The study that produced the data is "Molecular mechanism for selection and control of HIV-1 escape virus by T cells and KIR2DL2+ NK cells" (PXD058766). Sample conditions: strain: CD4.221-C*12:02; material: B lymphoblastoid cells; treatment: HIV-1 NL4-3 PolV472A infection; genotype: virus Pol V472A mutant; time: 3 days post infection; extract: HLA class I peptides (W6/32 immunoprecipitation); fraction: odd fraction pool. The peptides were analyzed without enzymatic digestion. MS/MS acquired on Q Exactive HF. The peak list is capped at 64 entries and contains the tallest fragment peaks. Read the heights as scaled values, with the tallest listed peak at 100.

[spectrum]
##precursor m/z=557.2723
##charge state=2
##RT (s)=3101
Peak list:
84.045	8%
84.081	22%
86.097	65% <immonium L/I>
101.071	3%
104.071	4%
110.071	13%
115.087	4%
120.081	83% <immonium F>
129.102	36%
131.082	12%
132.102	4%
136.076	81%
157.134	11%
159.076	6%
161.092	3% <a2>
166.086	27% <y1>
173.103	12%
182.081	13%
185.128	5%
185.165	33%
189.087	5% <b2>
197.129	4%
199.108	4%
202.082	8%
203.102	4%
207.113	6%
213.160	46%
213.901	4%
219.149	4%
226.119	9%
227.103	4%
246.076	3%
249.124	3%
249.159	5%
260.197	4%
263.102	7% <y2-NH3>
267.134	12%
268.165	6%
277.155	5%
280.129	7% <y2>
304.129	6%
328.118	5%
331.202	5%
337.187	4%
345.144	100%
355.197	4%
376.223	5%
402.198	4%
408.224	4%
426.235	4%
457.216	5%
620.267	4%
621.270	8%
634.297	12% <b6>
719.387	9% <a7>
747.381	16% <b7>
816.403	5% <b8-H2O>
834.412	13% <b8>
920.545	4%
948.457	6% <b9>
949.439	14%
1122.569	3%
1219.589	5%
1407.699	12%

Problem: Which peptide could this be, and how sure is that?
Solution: TSARSMLSNF
Match confidence: firm, 99%
Runners-up: none in contention